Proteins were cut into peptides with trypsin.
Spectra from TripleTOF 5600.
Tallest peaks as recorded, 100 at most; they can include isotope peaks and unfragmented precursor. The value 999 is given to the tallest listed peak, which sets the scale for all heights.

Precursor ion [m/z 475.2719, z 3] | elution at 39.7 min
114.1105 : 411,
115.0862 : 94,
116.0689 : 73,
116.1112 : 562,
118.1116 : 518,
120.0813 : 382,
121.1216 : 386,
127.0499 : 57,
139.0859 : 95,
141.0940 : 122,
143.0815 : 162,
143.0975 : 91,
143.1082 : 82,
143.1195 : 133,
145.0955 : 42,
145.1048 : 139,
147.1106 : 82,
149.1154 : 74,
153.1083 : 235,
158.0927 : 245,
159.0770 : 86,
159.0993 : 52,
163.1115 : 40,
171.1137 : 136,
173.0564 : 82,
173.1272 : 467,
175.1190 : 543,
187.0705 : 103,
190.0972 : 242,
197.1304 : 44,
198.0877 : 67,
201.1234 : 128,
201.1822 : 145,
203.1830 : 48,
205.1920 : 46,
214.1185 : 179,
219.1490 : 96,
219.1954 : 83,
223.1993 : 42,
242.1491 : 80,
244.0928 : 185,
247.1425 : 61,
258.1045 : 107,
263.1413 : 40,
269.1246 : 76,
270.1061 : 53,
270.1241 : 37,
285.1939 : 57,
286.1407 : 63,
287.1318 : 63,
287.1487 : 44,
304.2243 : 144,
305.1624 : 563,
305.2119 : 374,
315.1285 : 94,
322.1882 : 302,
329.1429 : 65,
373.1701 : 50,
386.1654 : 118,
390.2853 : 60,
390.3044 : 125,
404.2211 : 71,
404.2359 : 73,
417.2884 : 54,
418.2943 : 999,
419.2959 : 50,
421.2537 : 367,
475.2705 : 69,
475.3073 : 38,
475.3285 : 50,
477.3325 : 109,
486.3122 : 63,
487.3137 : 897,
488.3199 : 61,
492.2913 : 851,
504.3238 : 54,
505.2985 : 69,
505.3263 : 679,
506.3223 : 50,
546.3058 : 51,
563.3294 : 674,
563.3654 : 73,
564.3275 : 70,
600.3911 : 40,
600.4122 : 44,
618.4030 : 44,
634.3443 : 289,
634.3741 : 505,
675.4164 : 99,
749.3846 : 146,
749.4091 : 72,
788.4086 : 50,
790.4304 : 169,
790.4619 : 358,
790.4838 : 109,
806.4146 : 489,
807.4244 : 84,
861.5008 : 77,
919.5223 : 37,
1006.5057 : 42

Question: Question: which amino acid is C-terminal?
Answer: It is arginine (R).

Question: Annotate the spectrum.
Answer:
b(1)	418.29
b(2)-H2O	487.31
y(4)	492.29
b(2)	505.33
y(5)	563.33
y(2)-NH3	305.16
reporter ion	116.11
y(1)	175.12
reporter ion	118.11
y(6)	634.37
y(8)	806.41
int SL-CO	173.13
reporter ion	114.11
reporter ion	121.12
intact tag	305.21
y(3)	421.25
b(5)	790.46
y(2)	322.19
y(1)-NH3	158.09
int GDA	244.09
int AAA	214.12
int AA	143.08
y(7)	749.38
int LG	171.11
int LG-CO	143.12
int SL	201.12
a(1)	390.30
a(2)	477.33
int DA	187.07
int VF-CO	219.15
int AA-CO	115.09
int GDAA	315.13
int DA-CO	159.08
y(8) 13C	807.42
int GD	173.06
int AAV	242.15
b(6)	861.50
y(3)-NH3	404.24
y(5) 13C	564.33
int DAAA	329.14
int LGD	286.14
b(2)-H2O 13C	488.32
int VF	247.14
y(5)-NH3	546.31
int SLGD	373.17
b(1) 13C	419.30
y(8)-H2O	788.41
b(3)-H2O	600.41
b(3)	618.40

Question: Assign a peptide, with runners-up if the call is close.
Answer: (+304.21)-ISLGDAAAVFR (confident, 99%)

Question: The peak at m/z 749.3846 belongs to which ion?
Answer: The peak at m/z 749.3846 comes from y(7), that is, the last 7 residues (DAAAVFR), charge 1+.

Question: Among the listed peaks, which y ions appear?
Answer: y1, y2, y3, y4, y5, y6, y7 and y8.

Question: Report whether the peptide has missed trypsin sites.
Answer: None present.